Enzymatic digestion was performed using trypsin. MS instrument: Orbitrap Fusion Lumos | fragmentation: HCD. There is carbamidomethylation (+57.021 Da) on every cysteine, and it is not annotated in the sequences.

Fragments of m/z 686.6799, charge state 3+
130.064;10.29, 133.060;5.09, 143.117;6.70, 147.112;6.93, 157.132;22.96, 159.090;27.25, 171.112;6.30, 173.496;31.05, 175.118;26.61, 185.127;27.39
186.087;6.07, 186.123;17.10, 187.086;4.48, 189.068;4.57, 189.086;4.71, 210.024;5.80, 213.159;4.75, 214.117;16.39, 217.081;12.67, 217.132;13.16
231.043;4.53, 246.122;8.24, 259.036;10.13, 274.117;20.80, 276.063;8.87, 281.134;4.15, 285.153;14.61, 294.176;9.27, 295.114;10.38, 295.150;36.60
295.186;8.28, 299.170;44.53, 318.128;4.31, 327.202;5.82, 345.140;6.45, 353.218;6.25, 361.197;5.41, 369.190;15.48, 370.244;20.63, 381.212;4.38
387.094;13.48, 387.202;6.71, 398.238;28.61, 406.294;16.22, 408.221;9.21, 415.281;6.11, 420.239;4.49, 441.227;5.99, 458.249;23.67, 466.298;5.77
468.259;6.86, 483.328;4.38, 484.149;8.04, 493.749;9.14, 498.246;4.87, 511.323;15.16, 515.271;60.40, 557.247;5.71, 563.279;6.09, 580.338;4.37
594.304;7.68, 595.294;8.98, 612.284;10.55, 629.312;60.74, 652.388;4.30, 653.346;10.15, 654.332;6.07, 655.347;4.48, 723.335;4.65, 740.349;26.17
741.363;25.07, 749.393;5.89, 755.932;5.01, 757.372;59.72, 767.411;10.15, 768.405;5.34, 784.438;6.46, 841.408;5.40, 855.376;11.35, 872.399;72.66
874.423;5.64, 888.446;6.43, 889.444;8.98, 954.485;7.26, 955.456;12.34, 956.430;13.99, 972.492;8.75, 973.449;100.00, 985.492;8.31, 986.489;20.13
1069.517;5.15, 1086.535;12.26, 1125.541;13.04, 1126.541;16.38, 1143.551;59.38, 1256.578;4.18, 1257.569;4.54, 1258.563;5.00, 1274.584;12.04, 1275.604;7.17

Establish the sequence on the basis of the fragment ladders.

The uncharged mass of the precursor at m/z 686.6799 (3+) is 2057.018 Da.

Reading the y ions from the C-terminus, with water plus a proton (19.018) as the start:
y1 175.118: +156.100 = R
y2 361.197: +186.079 = W
y3 458.249: +97.052 = P
y4 515.271: +57.022 = G
y5 629.312: +114.041 = N
y6 757.372: +128.060 = Q
y7 872.399: +115.027 = D
y8 973.449: +101.050 = T
y9 1086.535: +113.086 = L/I
y10 1143.551: +57.016 = G
y11 1274.584: +131.033 = M
Spacing between the final y ion and MH+: 783.44 = a gap, not read here

b ions read from the N-terminal end; the starting point is a proton (1.007):
b2 185.127: +184.120 = maybe A + L/I; order not shown
b3 299.170: +114.043 = N
b4 398.238: +99.068 = V
b5 511.323: +113.085 = L/I
b7 784.438: +273.115 = maybe C(+57.02) + L/I, or S + W; order not shown
b9 972.492: +188.054 = maybe G + M; order not shown

What the steps support is <gap 184.120>NVL<gap 273.115>MGLTDQNGPWR; they leave the rest open. Any L could be I.

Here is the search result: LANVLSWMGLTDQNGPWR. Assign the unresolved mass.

The gap of 184.120 is LA, calculated 184.121.
The gap of 273.115 is SW, calculated 273.111.
Calculated mass 2057.015 Da; observed 2057.018 Da.

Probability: 99%
Peak assignments:
mz,ion
175.118,y_1+ +R
361.197,y_2+ +W
458.249,y_3+ +P
515.271,y_4+ +G
629.312,y_5+ +N
757.372,y_6+ +Q
872.399,y_7+ +D
973.449,y_8+ +T
1086.535,y_9+ +L
1143.551,y_10+ +G
1274.584,y_11+ +M
185.127,b_2+ +LA
299.170,b_3+ +N
398.238,b_4+ +V
511.323,b_5+ +L
784.438,b_7+ +SW
972.492,b_9+ +MG
441.227,y_3-NH3+
498.246,y_4-NH3+
612.284,y_5-NH3+
740.349,y_6-NH3+
855.376,y_7-NH3+
956.430,y_8-NH3+
1125.541,y_10-H2O+
563.279,y_10-H2O++
1256.578,y_11-H2O+
1257.569,y_11-NH3+
381.212,b_4-NH3+
580.338,b_6-H2O+
767.411,b_7-NH3+
954.485,b_9-H2O+
955.456,b_9-NH3+
157.132,a_2+
370.244,a_4+
483.328,a_5+
143.117,internal-GL-CO
171.112,internal-GL
186.087,internal-AN
186.123,internal-NV-CO
189.068,internal-MG
189.086,internal-TD-CO
213.159,internal-VL
214.117,internal-NV
217.081,internal-TD
246.122,internal-SW-CO
274.117,internal-SW
285.153,internal-ANV
318.128,internal-WM
327.202,internal-NVL
345.140,internal-TDQ
369.190,internal-LSW-H2O
387.202,internal-LSW
159.090,imm(W)
1126.541,y_10-H2O+ isotope
1258.563,y_11-NH3+ isotope